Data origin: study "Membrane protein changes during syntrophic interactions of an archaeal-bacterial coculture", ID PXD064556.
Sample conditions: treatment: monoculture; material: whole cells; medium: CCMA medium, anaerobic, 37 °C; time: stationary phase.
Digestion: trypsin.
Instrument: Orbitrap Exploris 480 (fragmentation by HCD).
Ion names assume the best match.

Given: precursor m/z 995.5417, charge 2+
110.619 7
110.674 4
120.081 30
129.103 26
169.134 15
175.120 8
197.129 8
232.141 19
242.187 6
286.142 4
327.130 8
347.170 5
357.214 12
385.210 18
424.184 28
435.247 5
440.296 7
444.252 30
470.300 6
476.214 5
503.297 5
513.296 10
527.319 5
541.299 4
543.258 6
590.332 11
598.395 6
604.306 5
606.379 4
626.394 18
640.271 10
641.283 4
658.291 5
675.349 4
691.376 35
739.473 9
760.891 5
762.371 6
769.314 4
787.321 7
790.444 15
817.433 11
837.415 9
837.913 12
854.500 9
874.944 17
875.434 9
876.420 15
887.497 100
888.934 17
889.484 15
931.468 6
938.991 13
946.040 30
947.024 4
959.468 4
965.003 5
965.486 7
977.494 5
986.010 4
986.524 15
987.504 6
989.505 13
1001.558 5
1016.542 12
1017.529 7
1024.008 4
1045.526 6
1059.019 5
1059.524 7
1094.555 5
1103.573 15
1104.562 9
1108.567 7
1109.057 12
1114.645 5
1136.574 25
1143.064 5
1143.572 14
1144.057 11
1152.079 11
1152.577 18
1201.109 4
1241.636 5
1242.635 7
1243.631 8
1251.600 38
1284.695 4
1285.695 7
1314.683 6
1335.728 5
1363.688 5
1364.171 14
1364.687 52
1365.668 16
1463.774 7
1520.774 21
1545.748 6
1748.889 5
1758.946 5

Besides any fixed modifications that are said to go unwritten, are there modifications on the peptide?
No reportable modification.

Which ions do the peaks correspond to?
y1 (175.120), y2 (232.141), y3 (347.170), y4 (476.214), y5 (604.306), y6 (675.349), y7 (762.371), y8 (876.420), y9 (989.505), y10 (1136.574), y11 (1251.600), y12 (1364.687), y14 (1520.774), y14(2+) (760.891), y15(2+) (817.433), y16 (1748.889), y16(2+) (874.944), y17(2+) (938.991), b2 (242.187), b3 (357.214), b4 (470.300), b5 (527.319), b6 (626.394), b7 (739.473), b8 (854.500), b10 (1114.645), b16 (1758.946), a6 (598.395), p-18(2+) (986.524), int. DLG (286.142), int. DLGV (385.210), imm F (120.081)

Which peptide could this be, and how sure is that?
1. IKDLGVIDFLNSAKEDGR - 99%

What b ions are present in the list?
b2, b3, b4, b5, b6, b7, b8, b10 and b16.

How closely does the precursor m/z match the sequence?
Error in ppm: +7.9 (calculated m/z 995.5338).